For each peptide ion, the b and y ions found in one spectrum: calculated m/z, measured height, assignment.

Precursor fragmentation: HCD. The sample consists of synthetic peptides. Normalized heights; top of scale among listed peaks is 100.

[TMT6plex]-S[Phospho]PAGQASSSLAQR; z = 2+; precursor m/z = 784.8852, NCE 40
175.119	100 [y1]
303.178	13 [y2]
374.215	18 [y3]
397.169	94 [b1]
487.299	13 [y4]
565.258	16 [b3]
574.331	13 [y5]
586.805	3 [y12++]
622.280	7 [b4]
661.363	15 [y6]
748.395	22 [y7]
750.339	12 [b5]
819.432	26 [y8]
947.490	9 [y9]
1004.512	29 [y10]
1075.549	17 [y11]
1172.602	83 [y12]
1266.593	3 [b11]

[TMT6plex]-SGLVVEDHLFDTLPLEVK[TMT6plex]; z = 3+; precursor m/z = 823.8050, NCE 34
317.202	2 [b1]
376.276	20 [y1]
407.765	3 [y5++]
475.344	17 [y2]
487.308	5 [b3]
533.790	71 [b8++]
586.376	16 [b4]
590.332	35 [b9++]
604.387	14 [y3]
663.866	12 [b10++]
685.445	10 [b5]
717.471	7 [y4]
721.380	37 [b11++]
771.904	10 [b12++]
814.524	100 [y5]
828.446	4 [b13++]
927.608	8 [y6]
929.514	50 [b7]
1028.655	7 [y7]
1066.573	7 [b8]
1143.682	7 [y8]
1179.657	2 [b9]
1290.751	9 [y9]
1403.835	1 [y10]

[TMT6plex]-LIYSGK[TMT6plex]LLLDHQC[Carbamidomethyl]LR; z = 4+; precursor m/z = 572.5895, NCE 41
175.119	29 [y1]
288.203	10 [y2]
343.254	35 [b1]
357.179	18 [y5++]
414.693	4 [y6++]
448.234	25 [y3]
456.338	41 [b2]
471.235	2 [y7++]
560.860	100 [b6++]
571.355	4 [b11+++]
576.292	48 [y4]
617.402	56 [b7++]
619.402	17 [b3]
673.944	23 [b8++]
706.434	4 [b4]
713.351	42 [y5]
730.486	6 [b9++]
763.455	4 [b5]
788.000	35 [b10++]
791.458	2 [y11++]
828.378	23 [y6]
834.974	5 [y12++]
916.506	3 [y13++]
941.462	15 [y7]
1054.546	6 [y8]
1167.630	3 [y9]

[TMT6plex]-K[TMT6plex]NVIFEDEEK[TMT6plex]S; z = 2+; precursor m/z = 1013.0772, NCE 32
106.050	4 [y1]
463.308	70 [y2]
587.428	87 [b1]
592.350	31 [y3]
595.371	6 [b6++]
652.884	13 [b7++]
701.471	50 [b2]
717.406	6 [b8++]
721.393	91 [y4]
781.927	6 [b9++]
800.539	70 [b3]
836.420	28 [y5]
913.624	39 [b4]
960.556	100 [b10++]
965.462	13 [y6]
1060.692	20 [b5]
1112.531	41 [y7]
1189.734	22 [b6]
1225.615	26 [y8]
1304.761	61 [b7]
1324.683	9 [y9]
1433.804	13 [b8]
1438.726	17 [y10]
1562.847	17 [b9]

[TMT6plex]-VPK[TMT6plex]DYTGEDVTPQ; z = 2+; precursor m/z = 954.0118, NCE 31
147.076	12 [y1]
244.129	100 [y2]
329.239	23 [b1]
345.177	14 [y3]
581.847	2 [b6++]
674.879	4 [b8++]
732.393	42 [b9++]
781.927	20 [b10++]
832.451	33 [b11++]
880.977	1 [b12++]
898.576	4 [b4]
1463.778	3 [b9]
1562.847	2 [b10]
1578.785	1 [y12]
1663.894	1 [b11]

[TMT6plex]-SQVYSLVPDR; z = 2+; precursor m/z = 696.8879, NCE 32
175.119	100 [y1]
290.146	3 [y2]
317.202	17 [b1]
387.199	36 [y3]
445.261	31 [b2]
486.267	8 [y4]
544.329	28 [b3]
599.351	6 [y5]
686.383	13 [y6]
707.393	21 [b4]
794.425	36 [b5]
849.446	25 [y7]
907.509	55 [b6]
948.515	15 [y8]
1006.577	54 [b7]
1076.573	15 [y9]
1218.657	33 [b9]

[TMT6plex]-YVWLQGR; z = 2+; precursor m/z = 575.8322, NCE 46
175.119	63 [y1]
232.140	18 [y2]
360.199	13 [y3]
393.234	100 [b1]
473.283	13 [y4]
492.302	100 [b2]
659.362	14 [y5]
678.381	43 [b3]
758.431	10 [y6]
791.465	9 [b4]

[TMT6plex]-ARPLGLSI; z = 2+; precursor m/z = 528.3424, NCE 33
219.134	100 [y2]
301.207	6 [b1]
332.218	3 [y3]
334.226	9 [b4++]
362.737	21 [b5++]
389.239	1 [y4]
419.279	41 [b6++]
457.308	15 [b2]
462.795	94 [b7++]
502.324	1 [y5]
599.376	10 [y6]
667.445	2 [b4]
724.467	4 [b5]
755.477	4 [y7]
837.551	15 [b6]
924.583	6 [b7]

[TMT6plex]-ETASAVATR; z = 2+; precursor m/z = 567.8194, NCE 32
175.119	67 [y1]
359.213	50 [b1]
446.272	17 [y4]
618.330	17 [b4]
675.378	17 [y7]
689.367	100 [b5]
776.426	67 [y8]
788.435	100 [b6]
859.472	67 [b7]
960.520	50 [b8]

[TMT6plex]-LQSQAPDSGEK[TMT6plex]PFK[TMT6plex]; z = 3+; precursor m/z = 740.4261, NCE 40
343.254	65 [b1]
376.276	46 [y1]
471.313	50 [b2]
489.331	19 [y4++]
523.344	14 [y2]
553.852	2 [y5++]
558.345	28 [b3]
582.363	4 [y6++]
620.397	100 [y3]
625.879	30 [y7++]
683.393	1 [y8++]
686.403	53 [b4]
731.919	14 [y9++]
757.441	45 [b5]
767.438	5 [y10++]
800.441	5 [b11++]
848.967	1 [b12++]
854.493	1 [b6]
874.983	2 [y12++]
922.501	2 [b13++]
969.520	21 [b7]
977.655	7 [y4]
1056.552	3 [b8]
1113.574	4 [b9]
1163.719	2 [y6]
1242.616	9 [b10]
1250.751	5 [y7]
1365.778	1 [y8]
1462.831	7 [y9]
1533.868	1 [y10]

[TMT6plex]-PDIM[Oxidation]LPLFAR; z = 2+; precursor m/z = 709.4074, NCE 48
175.119	69 [y1]
246.156	11 [y2]
327.223	2 [b1]
393.224	8 [y3]
442.250	100 [b2]
555.334	33 [b3]
603.361	22 [y5]
702.369	10 [b4]
716.445	9 [y6]
815.453	5 [b5]

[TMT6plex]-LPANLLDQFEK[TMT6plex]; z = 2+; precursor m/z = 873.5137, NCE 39
343.254	100 [b1]
376.276	38 [y1]
440.307	4 [b2]
505.318	20 [y2]
511.344	7 [b3]
625.387	16 [b4]
652.387	20 [y3]
702.390	5 [y10++]
738.471	12 [b5]
780.445	35 [y4]
851.555	7 [b6]
895.472	25 [y5]
966.582	16 [b7]
1008.556	13 [y6]
1094.641	4 [b8]
1121.640	5 [y7]
1235.683	5 [y8]
1241.709	2 [b9]
1306.720	4 [y9]
1370.752	3 [b10]
1403.773	40 [y10]